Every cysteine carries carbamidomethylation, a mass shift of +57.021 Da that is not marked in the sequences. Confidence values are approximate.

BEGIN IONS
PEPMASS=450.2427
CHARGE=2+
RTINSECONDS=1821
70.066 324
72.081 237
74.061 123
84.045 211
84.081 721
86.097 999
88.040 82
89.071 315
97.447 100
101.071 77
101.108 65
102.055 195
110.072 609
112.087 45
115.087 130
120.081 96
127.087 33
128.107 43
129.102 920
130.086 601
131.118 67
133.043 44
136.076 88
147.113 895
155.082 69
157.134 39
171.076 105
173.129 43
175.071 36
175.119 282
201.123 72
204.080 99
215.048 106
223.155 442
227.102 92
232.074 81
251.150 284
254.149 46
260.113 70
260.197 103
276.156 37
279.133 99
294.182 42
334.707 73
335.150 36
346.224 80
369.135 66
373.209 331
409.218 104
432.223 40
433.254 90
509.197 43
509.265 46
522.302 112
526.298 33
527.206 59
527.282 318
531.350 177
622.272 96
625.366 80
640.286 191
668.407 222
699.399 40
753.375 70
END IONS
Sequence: ACHGTLIK, probability 99%
Mods: only the fixed ones | Theoretical neutral mass: 898.4695 Da | Share of listed intensity explained: 55% | Backbone bonds with an ion: 5 of 7 | Protein's organism: Mus musculus | Observed mass: 898.471 Da | Stretches of unproven order: A1-C2, G4-T5
Labelled peaks:
mz,ion
74.061,imm T
84.081,imm K-NH3
86.097,imm L/I
101.108,imm K
110.072,imm H
129.102,y1-H2O
130.086,y1-NH3
133.043,imm C(cam)
147.113,y1
204.080,a2
232.074,b2
260.197,y2
334.707,y6^2
369.135,b3
409.218,internal HGTL
509.197,b5-H2O
527.206,b5
531.350,y5
622.272,b6-H2O
640.286,b6
668.407,y6
753.375,b7

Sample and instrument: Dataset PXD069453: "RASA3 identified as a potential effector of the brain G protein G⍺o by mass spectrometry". The sample was obtained from Mus musculus. Sample details: material: whole brain lysate immunoprecipitate; treatment: anti-Gαo IP, GTPγS; dose: 100 µM nucleotide; extract: gel plug in-gel tryptic digest. The proteins had been digested by trypsin. Spectra from Q Exactive Plus, fragmentation method HCD.